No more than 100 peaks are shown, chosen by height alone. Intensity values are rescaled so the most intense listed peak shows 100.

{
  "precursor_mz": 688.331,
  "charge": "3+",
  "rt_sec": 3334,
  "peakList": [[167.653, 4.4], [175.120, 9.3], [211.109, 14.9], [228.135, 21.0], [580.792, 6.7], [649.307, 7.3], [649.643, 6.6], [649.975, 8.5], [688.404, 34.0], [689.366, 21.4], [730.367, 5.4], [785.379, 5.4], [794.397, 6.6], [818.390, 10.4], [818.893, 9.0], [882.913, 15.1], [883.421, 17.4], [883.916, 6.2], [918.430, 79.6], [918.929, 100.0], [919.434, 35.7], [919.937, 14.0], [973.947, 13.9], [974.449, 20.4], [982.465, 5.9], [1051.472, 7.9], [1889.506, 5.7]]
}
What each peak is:
mz,ion
175.120,y(1)
1051.472,y(8)
818.390,y(13)^2
882.913,y(14)^2
918.430,y(15)^2
982.465,y(16)^2
228.135,b(2)
973.947,y(16)-NH3^2
211.109,b(2)-NH3
818.893,y(13)^2 iso1
883.421,y(14)^2 iso1
883.916,y(14)^2 iso2
918.929,y(15)^2 iso1
919.434,y(15)^2 iso2
919.937,y(15)^2 iso3
974.449,y(16)-NH3^2 iso1
Likeliest peptide: VQAEAERLDQEEAQYQR [highly likely]
Calculated mass: 2061.9716 Da
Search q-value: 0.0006
Protein's organism: Mus musculus
Observed mass: 2061.971 Da
Stretches of unproven order: A5-D9, Q10-Q16

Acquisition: Taxon: Mus musculus. Digest: trypsin. Spectra were recorded on Orbitrap Exploris 480 using HCD fragmentation.